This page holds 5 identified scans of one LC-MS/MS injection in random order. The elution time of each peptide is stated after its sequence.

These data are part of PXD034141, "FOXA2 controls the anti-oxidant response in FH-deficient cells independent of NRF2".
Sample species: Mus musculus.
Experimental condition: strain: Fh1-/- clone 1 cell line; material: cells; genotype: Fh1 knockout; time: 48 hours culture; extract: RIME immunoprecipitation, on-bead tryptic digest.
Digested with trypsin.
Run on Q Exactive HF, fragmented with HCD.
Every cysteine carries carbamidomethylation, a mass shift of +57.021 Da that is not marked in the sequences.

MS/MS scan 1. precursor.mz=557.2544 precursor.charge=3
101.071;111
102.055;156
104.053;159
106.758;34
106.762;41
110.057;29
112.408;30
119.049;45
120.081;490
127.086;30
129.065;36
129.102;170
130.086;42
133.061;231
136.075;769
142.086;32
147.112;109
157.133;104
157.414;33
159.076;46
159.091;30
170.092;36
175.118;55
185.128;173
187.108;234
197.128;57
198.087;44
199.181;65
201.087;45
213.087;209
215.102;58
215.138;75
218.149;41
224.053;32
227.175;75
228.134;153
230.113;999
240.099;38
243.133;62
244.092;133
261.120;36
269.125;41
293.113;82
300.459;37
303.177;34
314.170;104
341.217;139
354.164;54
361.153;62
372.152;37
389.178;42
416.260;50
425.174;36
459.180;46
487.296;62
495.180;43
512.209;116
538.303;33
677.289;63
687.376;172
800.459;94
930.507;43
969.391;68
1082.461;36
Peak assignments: {"y1": 133.06, "y2": 230.11, "y3": 361.15, "b2": 244.09, "b3": 372.15, "b4": 459.18, "b6": 677.29, "b8": 969.39, "y2-NH3": 213.09, "b5-H2O": 512.21, "SA internal": 159.08, "IL-CO internal": 199.18, "EI-CO internal": 215.14, "IL internal": 227.18, "LN internal": 228.13, "EI internal": 243.13, "YE internal": 293.11, "ILN internal": 341.22, "imm(Q)": 101.07, "imm(E)": 102.06, "imm(M)": 104.05, "imm(F)": 120.08, "imm(Y)": 136.08}
Peptide: DQQSAFYEILNMPN
Estimated confidence: 0.99
Eluted at 89.4 min

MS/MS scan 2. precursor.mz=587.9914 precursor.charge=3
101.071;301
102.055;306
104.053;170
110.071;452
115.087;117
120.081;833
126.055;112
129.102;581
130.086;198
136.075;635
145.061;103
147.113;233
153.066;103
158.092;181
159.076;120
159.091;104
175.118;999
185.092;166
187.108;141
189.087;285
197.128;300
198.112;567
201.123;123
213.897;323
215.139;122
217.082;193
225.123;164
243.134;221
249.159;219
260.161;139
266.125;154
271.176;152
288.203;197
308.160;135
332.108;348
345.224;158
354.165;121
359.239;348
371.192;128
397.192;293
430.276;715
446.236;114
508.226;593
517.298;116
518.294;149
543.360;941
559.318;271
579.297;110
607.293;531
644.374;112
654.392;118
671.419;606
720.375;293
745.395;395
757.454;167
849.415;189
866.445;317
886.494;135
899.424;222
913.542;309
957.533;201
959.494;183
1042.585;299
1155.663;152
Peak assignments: {"y1": 175.12, "y2": 288.20, "y3": 359.24, "y4": 430.28, "y5": 543.36, "y6": 671.42, "y7": 913.54, "y8": 1042.59, "y9": 1155.66, "b2": 266.13, "b4": 508.23, "b5": 607.29, "b6": 720.38, "b7": 849.42, "y1-NH3": 158.09, "y2-NH3": 271.18, "y6-NH3": 654.39, "a5": 579.30, "LE-CO internal": 215.14, "LE-H2O internal": 225.12, "LE internal": 243.13, "K[Glutaryl]Q internal": 371.19, "imm(Q)": 101.07, "imm(E)": 102.06, "imm(H)": 110.07}
Peptide: HQNQVLEK[Glutaryl]QLAALR
Estimated confidence: 0.90
Eluted at 51.1 min

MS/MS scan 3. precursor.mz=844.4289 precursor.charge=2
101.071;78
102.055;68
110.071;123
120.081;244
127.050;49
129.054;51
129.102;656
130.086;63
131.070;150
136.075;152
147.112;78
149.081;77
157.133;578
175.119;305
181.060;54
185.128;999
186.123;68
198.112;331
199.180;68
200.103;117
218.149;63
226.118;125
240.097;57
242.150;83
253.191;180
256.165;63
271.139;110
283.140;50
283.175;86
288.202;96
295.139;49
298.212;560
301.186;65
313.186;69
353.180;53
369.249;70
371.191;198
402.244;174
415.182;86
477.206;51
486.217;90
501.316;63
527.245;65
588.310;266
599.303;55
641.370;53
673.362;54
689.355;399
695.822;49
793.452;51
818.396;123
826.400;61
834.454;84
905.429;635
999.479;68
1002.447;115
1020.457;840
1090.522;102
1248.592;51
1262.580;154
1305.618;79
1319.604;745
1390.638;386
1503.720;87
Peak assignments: {"y1": 175.12, "y2": 288.20, "y3": 402.24, "y5": 588.31, "y6": 689.36, "y7": 818.40, "y8": 905.43, "y9": 1020.46, "y10": 1262.58, "y11": 1319.60, "y12": 1390.64, "y12 2+": 695.82, "y13": 1503.72, "b2": 185.13, "b3": 298.21, "b4": 369.25, "y9-H2O": 1002.45, "a2": 157.13, "LAG internal": 242.15, "AGK[Glutaryl] internal": 371.19, "GK[Glutaryl]D internal": 415.18, "AGK[Glutaryl]D internal": 486.22, "imm(E)": 102.06}
Peptide: ALLAGK[Glutaryl]DSETGENIR
Estimated confidence: 0.90
Eluted at 47.2 min

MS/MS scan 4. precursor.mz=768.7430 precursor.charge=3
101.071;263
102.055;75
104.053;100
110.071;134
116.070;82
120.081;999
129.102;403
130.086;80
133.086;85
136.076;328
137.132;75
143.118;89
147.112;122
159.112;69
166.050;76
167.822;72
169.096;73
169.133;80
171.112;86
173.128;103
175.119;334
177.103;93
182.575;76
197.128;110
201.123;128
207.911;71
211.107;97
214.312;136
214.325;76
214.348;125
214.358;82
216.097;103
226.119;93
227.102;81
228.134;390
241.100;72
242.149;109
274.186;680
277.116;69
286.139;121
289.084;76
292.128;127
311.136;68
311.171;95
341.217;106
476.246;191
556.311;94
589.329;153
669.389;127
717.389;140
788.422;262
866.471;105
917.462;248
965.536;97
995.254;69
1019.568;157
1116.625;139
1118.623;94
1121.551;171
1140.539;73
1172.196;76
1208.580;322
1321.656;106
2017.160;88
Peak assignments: {"y1": 175.12, "y2": 274.19, "y4": 476.25, "y5": 589.33, "y6": 717.39, "y7": 788.42, "y8": 917.46, "y10": 1121.55, "y11": 1208.58, "y12": 1321.66, "b2": 228.13, "b3": 341.22, "b5": 556.31, "b6": 669.39, "b2-NH3": 211.11, "b8-H2O": 866.47, "b9-H2O": 965.54, "LS-CO internal": 173.13, "LS internal": 201.12, "SQ internal": 216.10, "QL internal": 242.15, "FE internal": 277.12, "SGF internal": 292.13, "imm(Q)": 101.07, "imm(E)": 102.06, "imm(F)": 120.08}
Peptide: VQLSQIQSVISGFEAQLSDVR
Estimated confidence: 0.99
Eluted at 94.5 min

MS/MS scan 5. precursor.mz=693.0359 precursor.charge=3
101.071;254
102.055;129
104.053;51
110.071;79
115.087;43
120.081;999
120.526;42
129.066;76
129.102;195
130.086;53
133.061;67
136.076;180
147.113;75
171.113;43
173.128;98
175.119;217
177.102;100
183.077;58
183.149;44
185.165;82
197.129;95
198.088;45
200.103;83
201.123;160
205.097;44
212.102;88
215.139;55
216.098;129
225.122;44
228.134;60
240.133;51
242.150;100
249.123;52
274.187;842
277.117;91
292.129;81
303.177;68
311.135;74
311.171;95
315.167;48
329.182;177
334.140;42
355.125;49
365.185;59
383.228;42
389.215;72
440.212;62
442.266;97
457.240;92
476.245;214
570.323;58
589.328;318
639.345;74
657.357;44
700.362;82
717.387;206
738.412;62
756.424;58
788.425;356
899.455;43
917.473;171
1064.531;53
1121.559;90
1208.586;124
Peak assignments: {"y1": 175.12, "y2": 274.19, "y3": 389.22, "y4": 476.25, "y5": 589.33, "y6": 717.39, "y7": 788.43, "y8": 917.47, "y9": 1064.53, "y10": 1121.56, "y11": 1208.59, "b2": 201.12, "b3": 329.18, "b4": 442.27, "b5": 570.32, "b6": 657.36, "b7": 756.42, "y6-NH3": 700.36, "y8-H2O": 899.46, "b3-H2O": 311.17, "b6-H2O": 639.35, "b7-H2O": 738.41, "a2": 173.13, "GF-CO internal": 177.10, "SQ-H2O internal": 198.09, "AQ internal": 200.10, "GF internal": 205.10, "SQ internal": 216.10, "QI internal": 242.15, "FE-CO internal": 249.12, "FE internal": 277.12, "SGF internal": 292.13, "QSV internal": 315.17, "GFE internal": 334.14, "SQIQ internal": 457.24, "imm(Q)": 101.07, "imm(E)": 102.06, "imm(F)": 120.08}
Peptide: LSQIQSVISGFEAQLSDVR
Estimated confidence: 0.99
Eluted at 87.5 min